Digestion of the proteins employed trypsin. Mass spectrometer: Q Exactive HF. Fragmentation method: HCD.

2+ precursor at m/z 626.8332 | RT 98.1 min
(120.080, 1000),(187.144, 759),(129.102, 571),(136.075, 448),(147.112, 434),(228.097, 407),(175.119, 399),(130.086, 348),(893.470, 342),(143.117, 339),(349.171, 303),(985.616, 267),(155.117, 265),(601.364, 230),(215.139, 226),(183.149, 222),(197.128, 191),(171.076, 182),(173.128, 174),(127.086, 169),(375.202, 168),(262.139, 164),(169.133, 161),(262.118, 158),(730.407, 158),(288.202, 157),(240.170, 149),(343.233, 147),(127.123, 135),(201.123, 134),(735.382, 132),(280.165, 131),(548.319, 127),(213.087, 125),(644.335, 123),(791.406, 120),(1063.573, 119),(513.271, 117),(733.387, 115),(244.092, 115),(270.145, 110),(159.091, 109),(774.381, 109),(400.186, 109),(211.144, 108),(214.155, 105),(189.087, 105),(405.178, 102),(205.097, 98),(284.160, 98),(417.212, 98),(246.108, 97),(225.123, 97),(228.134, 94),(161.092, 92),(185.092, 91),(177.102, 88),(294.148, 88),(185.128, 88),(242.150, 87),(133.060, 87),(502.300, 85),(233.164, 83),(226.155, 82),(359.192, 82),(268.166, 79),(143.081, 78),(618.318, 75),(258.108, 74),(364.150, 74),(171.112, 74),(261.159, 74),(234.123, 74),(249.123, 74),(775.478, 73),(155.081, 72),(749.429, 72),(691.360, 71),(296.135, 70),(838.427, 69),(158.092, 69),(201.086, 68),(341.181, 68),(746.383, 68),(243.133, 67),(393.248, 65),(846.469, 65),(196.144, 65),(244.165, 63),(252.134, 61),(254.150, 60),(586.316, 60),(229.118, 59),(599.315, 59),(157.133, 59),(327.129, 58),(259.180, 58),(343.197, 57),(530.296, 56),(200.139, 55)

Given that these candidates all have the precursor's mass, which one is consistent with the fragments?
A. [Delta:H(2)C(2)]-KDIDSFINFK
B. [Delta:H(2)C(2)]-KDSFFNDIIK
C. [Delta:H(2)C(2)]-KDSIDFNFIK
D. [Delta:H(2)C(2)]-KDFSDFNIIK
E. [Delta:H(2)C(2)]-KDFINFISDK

E. b and y ions matched in the spectrum: 3 for A, 4 for B, 3 for C, 5 for D and 9 for E.

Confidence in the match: probable, 85%
Fragment annotation: 120.080 is imm. F | 127.123 is a1 | 129.102 is y1-18 | 130.086 is y1-17 | 147.112 is y1 | 155.117 is b1 | 242.150 is a2 | 252.134 is b2-18 | 262.139 is y2 | 270.145 is b2 | 349.171 is y3 | 375.202 is int. FIN | 400.186 is b3-17 | 417.212 is b3 | 502.300 is a4 | 513.271 is b4-17 | 530.296 is b4 | 618.318 is p-17^2+ | 644.335 is b5 | 774.381 is b6-17 | 791.406 is b6